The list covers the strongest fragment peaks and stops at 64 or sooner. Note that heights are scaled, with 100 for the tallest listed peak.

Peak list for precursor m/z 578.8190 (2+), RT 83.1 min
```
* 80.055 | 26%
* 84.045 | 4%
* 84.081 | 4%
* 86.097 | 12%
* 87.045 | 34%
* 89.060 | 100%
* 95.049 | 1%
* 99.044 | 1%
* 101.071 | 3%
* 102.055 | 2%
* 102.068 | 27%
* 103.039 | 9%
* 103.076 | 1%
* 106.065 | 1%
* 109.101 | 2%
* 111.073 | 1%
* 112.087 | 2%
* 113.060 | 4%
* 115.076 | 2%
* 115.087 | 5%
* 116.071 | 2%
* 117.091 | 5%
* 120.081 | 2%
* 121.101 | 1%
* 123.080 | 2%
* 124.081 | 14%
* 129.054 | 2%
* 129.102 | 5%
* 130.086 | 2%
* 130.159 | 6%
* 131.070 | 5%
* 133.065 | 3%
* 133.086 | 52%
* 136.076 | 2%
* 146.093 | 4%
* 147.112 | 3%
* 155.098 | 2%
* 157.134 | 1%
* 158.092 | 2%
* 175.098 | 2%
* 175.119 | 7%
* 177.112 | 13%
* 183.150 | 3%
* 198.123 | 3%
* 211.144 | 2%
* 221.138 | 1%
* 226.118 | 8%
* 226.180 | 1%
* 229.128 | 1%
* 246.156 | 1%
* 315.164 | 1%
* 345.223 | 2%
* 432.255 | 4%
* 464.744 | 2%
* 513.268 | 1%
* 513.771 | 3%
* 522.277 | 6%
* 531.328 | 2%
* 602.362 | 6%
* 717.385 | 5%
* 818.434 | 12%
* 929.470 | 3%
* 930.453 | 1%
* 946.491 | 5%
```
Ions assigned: Q-17 immonium (84.045) | L/I immonium (86.097) | Q immonium (101.071) | R-17 immonium (112.087) | y1-17 (158.092) | y1 (175.119) | a2 (183.150) | b2 (211.144) | y2-17 (229.128) | y2 (246.156) | y3 (345.223) | y4 (432.255) | y9-18^2 (464.744) | y10-18^2 (513.268) | y10^2 (522.277) | y5 (531.328) | y6 (602.362) | y7 (717.385) | y8 (818.434) | y9-17 (929.470) | y9 (946.491)
Suggested sequence: IPQTDAVSVAR (0.99)
Modified residues: none | Elemental formula: C49H85N15O17 | Calculated mass: 1155.6248 Da | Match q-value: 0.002 | Protein's organism: Mycolicibacterium smegmatis | Order taken from the database: none

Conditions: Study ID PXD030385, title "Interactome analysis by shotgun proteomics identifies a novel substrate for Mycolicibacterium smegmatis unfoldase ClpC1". Species of origin: Mycolicibacterium smegmatis MC2 155. The sample: strain: MC2155; treatment: anti-FLAG co-immunoprecipitation. enzyme=trypsin. Tandem mass spectra were obtained on Q Exactive.